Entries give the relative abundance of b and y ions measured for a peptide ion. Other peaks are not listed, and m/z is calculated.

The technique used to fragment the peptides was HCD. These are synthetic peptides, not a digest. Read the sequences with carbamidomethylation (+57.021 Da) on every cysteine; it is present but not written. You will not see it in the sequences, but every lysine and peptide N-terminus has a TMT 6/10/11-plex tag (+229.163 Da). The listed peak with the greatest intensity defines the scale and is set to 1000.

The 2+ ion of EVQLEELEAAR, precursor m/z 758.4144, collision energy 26
175.119,770 = y1
246.156,70 = y2
317.193,920 = y3
359.213,1000 = b1
446.236,90 = y4
458.281,590 = b2
559.320,560 = y5
586.340,500 = b3
688.362,430 = y6
699.424,340 = b4
817.405,250 = y7
828.466,520 = b5
930.489,260 = y8
957.509,580 = b6
1058.548,320 = y9
1070.593,190 = b7
1157.616,440 = y10
1199.636,450 = b8
1270.673,160 = b9
1341.710,220 = b10